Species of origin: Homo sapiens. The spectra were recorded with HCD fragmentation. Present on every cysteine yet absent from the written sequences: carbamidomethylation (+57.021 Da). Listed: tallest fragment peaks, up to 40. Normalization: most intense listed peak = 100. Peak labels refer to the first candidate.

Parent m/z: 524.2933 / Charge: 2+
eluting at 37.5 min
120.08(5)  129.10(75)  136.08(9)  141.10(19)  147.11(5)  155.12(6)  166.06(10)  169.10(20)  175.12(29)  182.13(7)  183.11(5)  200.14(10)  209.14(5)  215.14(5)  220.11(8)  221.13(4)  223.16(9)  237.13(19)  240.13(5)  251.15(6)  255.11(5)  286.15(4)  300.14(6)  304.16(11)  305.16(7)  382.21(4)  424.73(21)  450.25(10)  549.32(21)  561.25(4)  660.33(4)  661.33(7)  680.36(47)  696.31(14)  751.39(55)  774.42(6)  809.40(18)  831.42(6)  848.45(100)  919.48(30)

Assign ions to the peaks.
120.08 immonium F
141.10 int(AP-CO)
169.10 int(AP)
175.12 y1
182.13 b2-H2O
183.11 b2-NH3
200.14 b2
240.13 int(APA)
300.14 int(PAM)
424.73 y7++
549.32 y4
561.25 int(PAMFN)
680.36 y5
751.39 y6
831.42 y7-NH3
848.45 y7
919.48 y8

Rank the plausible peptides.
{"KAPAMFNIR": 0.99}

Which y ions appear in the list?
y1, y4, y5, y6, y7 and y8.

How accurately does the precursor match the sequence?
Expected m/z 524.2920; deviation +2.4 ppm.